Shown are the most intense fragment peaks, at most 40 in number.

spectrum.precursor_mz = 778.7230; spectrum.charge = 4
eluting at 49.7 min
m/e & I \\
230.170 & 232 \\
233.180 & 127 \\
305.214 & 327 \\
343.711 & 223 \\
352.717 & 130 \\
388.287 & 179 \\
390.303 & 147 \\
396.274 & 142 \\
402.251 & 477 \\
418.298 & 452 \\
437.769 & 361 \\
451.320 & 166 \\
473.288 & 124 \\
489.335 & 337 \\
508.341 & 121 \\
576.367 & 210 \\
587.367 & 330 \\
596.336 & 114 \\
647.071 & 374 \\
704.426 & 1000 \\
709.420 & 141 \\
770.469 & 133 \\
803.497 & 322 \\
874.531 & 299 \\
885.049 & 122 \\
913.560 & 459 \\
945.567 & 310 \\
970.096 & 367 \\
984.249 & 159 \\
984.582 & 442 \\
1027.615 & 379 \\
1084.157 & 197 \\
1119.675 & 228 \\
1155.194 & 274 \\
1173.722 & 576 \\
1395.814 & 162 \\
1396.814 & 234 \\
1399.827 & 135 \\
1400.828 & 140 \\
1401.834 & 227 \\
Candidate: [+304.2071]-IASQVAALDLGYK[+304.2071]PGVEAIRK[+304.2071] (confident, 99%)
Intensity explained: 62% | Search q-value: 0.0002 | Organism: Mus musculus | Neutral mass: 3110.863 Da
Ion assignments:
cleaved tag: 305.214
a1: 390.303
y4 2+: 396.274
b1: 418.298
y1: 451.320
b2: 489.335
b3: 576.367
y8 2+: 587.367
y12 3+: 647.071
b4: 704.426
y16 3+: 770.469
b5: 803.497
b6: 874.531
y10 2+: 885.049
y11 2+: 913.560
b7: 945.567
y13 2+: 1027.615
y14 2+: 1084.157
y15 2+: 1119.675
y16 2+: 1155.194
y8: 1173.722

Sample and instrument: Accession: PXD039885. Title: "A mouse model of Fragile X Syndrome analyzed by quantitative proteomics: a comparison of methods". Taxonomy: Mus musculus. Protease for the digest: trypsin. Acquisition details: instrument Orbitrap Eclipse, fragmentation HCD.